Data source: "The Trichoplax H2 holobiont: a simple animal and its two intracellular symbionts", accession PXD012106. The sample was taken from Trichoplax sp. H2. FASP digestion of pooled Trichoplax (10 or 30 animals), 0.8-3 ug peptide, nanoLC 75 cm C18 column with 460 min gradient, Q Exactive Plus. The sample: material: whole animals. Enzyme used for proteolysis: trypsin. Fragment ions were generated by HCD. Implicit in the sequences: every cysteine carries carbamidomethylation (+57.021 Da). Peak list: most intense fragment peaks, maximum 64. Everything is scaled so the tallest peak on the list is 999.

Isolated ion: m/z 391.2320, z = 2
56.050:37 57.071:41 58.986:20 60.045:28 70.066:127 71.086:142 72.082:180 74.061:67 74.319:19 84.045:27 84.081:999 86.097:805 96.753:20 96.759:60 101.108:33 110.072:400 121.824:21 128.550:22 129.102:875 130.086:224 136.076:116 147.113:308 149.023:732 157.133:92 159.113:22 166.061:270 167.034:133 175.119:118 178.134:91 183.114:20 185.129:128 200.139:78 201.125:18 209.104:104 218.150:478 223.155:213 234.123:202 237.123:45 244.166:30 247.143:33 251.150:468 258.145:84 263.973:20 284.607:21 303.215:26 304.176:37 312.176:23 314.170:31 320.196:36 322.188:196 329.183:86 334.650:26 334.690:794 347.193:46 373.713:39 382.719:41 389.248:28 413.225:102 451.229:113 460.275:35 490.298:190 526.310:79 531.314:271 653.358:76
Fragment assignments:
147.113 → y(1) +K
218.150 → y(2) +A
347.193 → y(3) +E
460.275 → y(4) +I
531.314 → y(5) +A
334.690 → y(6)^2 +H
251.150 → b(2) +LH
322.188 → b(3) +A
129.102 → y(1)-18
130.086 → y(1)-17
200.139 → y(2)-18
201.125 → y(2)-17
329.183 → y(3)-18
304.176 → b(3)-18
223.155 → a(2)
382.719 → p-17^2
157.133 → int. AI-28
185.129 → int. AI
209.104 → int. HA
314.170 → int. AIE
451.229 → int. HAIE
84.045 → imm(E-18)
84.081 → imm(K-17)
86.097 → imm(L/I)
101.108 → imm(K)
110.072 → imm(H)
First choice: LHAIEAK
Conf.: 0.99
Modifications: none; Molecular formula: C35H60N10O10; Calculated mass: 780.4494 Da; Explained intensity: 67%; Backbone bonds with an ion: 6 of 6; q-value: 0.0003